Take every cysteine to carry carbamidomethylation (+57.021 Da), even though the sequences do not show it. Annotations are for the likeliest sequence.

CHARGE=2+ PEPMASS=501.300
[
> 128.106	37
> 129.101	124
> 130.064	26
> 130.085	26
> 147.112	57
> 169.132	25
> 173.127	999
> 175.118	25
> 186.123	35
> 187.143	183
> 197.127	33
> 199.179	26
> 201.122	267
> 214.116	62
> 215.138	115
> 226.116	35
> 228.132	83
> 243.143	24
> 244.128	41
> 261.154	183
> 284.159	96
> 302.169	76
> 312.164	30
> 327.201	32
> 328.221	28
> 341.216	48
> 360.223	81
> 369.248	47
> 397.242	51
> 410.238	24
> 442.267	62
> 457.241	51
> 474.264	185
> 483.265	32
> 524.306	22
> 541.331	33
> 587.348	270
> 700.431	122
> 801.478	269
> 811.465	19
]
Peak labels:
m/z 147.112: y1 +K
m/z 261.154: y2 +N
m/z 360.223: y3 +V
m/z 474.264: y4 +N
m/z 587.348: y5 +I
m/z 700.431: y6 +L
m/z 801.478: y7 +T
m/z 201.122: b2 +SL
m/z 302.169: b3 +T
m/z 129.101: y1-18
m/z 130.085: y1-17
m/z 243.143: y2-18
m/z 244.128: y2-17
m/z 457.241: y4-17
m/z 284.159: b3-18
m/z 397.242: b4-18
m/z 173.127: a2
m/z 186.123: internal-NV-28
m/z 187.143: internal-LT-28
m/z 197.127: internal-LT-18
m/z 214.116: internal-NV
m/z 215.138: internal-LT
m/z 228.132: internal-IN
m/z 327.201: internal-INV
m/z 328.221: internal-LTL
m/z 341.216: internal-LIN
m/z 442.267: internal-TLIN
Leading candidate: SLTLINVNK
Reliability: very high, 99%
Modified residues: none; Calculated mass: 1000.5917 Da; Cleavages seen: 7 of 8; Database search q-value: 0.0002; Residues the ladder does not order: S1-L2

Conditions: Enzyme used for proteolysis: trypsin. Precursors were fragmented using HCD; instrument: Orbitrap Exploris 480.